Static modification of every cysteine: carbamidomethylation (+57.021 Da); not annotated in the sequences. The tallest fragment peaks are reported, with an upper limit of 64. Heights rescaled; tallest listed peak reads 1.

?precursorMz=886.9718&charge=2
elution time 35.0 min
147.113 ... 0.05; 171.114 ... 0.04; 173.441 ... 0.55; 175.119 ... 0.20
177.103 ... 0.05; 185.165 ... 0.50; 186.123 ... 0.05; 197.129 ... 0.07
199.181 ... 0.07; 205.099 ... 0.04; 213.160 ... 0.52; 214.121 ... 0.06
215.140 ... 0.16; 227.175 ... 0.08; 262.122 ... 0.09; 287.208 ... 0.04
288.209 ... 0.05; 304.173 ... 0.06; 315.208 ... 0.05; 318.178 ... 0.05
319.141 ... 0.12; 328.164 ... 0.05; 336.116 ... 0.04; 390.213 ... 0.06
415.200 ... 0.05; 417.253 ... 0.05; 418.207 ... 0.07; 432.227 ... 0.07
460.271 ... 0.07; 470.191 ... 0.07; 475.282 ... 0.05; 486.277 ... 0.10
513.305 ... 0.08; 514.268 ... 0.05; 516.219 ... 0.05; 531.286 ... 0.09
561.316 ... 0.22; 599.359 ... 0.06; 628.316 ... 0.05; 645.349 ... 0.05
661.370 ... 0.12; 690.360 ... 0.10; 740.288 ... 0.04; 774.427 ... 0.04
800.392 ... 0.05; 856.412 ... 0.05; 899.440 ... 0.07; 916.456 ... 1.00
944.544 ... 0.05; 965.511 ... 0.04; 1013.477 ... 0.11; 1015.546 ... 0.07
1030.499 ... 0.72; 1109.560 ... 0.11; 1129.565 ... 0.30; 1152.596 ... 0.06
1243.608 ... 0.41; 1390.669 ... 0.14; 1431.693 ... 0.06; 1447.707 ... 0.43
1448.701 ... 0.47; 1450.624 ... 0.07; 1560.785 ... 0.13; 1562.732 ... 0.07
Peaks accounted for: IG internal at 171.114, y1 at 175.119, GF-CO internal at 177.103, a2 at 185.165, NV-CO internal at 186.123, LI-CO internal at 199.181, GF internal at 205.099, b2 at 213.160, NV internal at 214.121, LI internal at 227.175, FN internal at 262.122, GFN internal at 319.141, NVN internal at 328.164, GFNV internal at 418.207, IGFN internal at 432.227, y3 at 460.271, NPEE internal at 470.191, y4 at 561.316, y5 at 690.360, y7 at 916.456, y8-NH3 at 1013.477, y8 at 1030.499, y9 at 1129.565, y10 at 1243.608, y11 at 1390.669, y12 at 1447.707, y12 isotope at 1448.701, y13 at 1560.785
Sequence: VLIGFNVNPEETWVR, 99%
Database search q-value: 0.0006
Measured neutral mass: 1771.929 Da

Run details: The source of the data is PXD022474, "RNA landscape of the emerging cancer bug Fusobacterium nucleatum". Taxon: Fusobacterium nucleatum subsp. nucleatum ATCC 23726. Sample conditions: strain: ATCC 23726. The sample was digested using trypsin. Acquisition: HCD on Orbitrap Fusion.